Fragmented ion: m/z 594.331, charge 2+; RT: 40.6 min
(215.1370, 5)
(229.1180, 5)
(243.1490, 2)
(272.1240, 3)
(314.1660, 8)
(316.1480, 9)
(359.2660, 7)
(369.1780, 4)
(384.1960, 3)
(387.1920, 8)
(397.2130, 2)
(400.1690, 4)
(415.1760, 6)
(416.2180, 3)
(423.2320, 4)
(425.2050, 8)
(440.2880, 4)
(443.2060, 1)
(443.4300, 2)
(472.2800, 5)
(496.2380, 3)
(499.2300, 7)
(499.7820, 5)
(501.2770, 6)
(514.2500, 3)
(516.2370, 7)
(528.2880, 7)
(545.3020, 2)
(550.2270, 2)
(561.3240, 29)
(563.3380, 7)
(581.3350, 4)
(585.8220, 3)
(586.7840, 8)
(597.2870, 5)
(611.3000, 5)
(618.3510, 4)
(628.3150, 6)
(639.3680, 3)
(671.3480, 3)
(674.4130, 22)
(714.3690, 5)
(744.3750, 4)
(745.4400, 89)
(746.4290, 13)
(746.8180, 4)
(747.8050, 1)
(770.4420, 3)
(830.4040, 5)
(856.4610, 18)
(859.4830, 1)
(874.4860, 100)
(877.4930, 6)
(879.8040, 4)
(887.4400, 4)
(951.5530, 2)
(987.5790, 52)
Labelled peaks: 229.1180 internal DL; 314.1660 b3; 316.1480 internal ISD; 359.2660 y3; 425.2050 b4-H2O; 443.2060 b4; 496.2380 b5-H2O; 514.2500 b5; 561.3240 y5; 585.8220 parent-NH3^2; 674.4130 y6; 714.3690 b7; 745.4400 y7; 856.4610 y8-H2O; 874.4860 y8; 987.5790 y9
Leading candidate: AEIEAISDLVK
Probability correct: 0.99
Molecular formula: C52H90N12O19 | Share of listed intensity explained: 67% | Source protein: Isoleucine--tRNA ligase (ileS, A0A1M5S454) | Protein's organism: Flavobacterium johnsoniae | Order not fixed by the main ion series: A1-E2, L9-K11

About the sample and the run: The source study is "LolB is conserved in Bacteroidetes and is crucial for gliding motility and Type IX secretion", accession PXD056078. Source organism: Flavobacterium johnsoniae. Cleavage enzyme: trypsin. These spectra were measured on timsTOF Pro.